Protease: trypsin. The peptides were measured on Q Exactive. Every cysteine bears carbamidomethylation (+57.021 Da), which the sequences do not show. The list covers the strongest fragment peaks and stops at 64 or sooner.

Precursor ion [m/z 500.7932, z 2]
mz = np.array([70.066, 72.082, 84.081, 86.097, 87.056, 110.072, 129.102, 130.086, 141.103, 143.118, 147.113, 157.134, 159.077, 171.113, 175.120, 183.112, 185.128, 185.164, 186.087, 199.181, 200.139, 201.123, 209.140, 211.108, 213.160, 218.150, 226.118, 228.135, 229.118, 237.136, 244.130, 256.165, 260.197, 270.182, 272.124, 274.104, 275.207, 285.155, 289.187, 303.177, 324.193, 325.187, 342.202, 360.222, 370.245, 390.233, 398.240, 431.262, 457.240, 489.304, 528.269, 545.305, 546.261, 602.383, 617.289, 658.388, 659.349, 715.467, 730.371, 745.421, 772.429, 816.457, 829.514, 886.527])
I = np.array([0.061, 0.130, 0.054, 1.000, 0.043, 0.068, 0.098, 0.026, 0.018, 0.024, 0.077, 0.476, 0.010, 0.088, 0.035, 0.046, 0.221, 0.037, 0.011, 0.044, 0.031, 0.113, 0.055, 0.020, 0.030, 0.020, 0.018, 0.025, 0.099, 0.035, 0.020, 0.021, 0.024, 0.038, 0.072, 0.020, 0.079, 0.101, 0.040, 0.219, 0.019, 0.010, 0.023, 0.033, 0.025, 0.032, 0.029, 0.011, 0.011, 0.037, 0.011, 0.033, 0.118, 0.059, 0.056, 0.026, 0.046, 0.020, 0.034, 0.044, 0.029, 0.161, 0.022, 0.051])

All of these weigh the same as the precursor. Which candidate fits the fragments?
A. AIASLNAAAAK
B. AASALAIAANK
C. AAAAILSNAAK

Option A, AIASLNAAAAK. Looking at matched b and y ions, we get 11 for A, 1 for B and 5 for C.

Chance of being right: 99%
Marked peaks:
147.113 y1
218.150 y2
289.187 y3
360.222 y4
431.262 y5
545.305 y6
658.388 y7
745.421 y8
816.457 y9
185.128 b2
256.165 b3
129.102 y1-H2O
130.086 y1-NH3
200.139 y2-H2O
201.123 y2-NH3
325.187 b4-H2O
157.134 a2
159.077 int AS
186.087 int NA
228.135 int LN
84.081 immonium K-NH3
86.097 immonium L/I
87.056 immonium N
Likely also present: IGNLLVDKK (2+, m/z 500.31): b2 171.113, y2 275.207, b3 285.155, y3 390.233, b4 398.240, y4 489.304, y5 602.383, y6 715.467, y7 829.514